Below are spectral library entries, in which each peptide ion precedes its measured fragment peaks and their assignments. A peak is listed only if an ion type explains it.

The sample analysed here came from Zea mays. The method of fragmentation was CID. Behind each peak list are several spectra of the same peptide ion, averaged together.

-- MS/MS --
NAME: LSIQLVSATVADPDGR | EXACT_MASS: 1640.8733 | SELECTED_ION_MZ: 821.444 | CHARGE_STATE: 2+
mz, INTENSITY, label
1328.664, 0.066, y13
1200.607, 0.224, y12
1087.524, 0.542, y11
994.581, 0.072, b10-H2O
988.456, 1.000, y10
913.523, 0.062, b9
901.425, 0.385, y9
895.512, 0.079, b9-H2O
830.388, 0.477, y8
812.923, 0.099, p-NH3++
812.475, 0.085, b8
812.423, 0.079, p-H2O++
794.467, 0.093, b8-H2O
741.440, 0.093, b7
729.342, 0.253, y7
723.430, 0.074, b7-H2O
721.376, 0.057, y14++
664.835, 0.099, y13++
655.830, 0.066, y13-H2O++
654.409, 0.299, b6
636.398, 0.162, b6-H2O
630.275, 0.393, y6
626.413, 0.084, a6
559.239, 0.217, y5
555.341, 0.341, b5
537.331, 0.151, b5-H2O
527.347, 0.124, a5
454.294, 0.066, int IQLV
444.213, 0.434, y4
442.259, 0.347, b4
424.248, 0.101, b4-H2O
414.264, 0.062, a4
355.227, 0.067, int IQL
341.211, 0.058, int QLV
329.175, 0.111, int SIQ
296.191, 0.073, b3-H2O
Assignment confidence: 99%

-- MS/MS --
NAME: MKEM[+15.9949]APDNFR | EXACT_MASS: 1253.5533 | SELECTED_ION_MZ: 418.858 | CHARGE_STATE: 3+
mz, INTENSITY, label
719.344, 0.128, y6
648.307, 1.000, y5
631.281, 0.139, y5-NH3
607.255, 0.193, b5
579.263, 0.071, a5
562.262, 0.325, y9++
551.255, 0.737, y4
543.257, 0.095, b5-CH4SO
536.218, 0.136, b4
534.231, 0.098, y4-NH3
530.262, 0.096, y9-CH4SO++
476.215, 0.083, int KEM[+15.9949]A
472.220, 0.081, b4-CH4SO
436.228, 0.628, y3
397.524, 0.137, p-CH4SO+++
389.183, 0.112, b3
348.121, 0.068, int EM[+15.9949]A
327.129, 0.082, int PDN
324.658, 0.504, y5++
322.186, 0.188, y2
305.160, 0.083, y2-NH3
304.133, 0.072, b5++
260.141, 0.077, b2
213.084, 0.090, int PD
Assignment confidence: 98%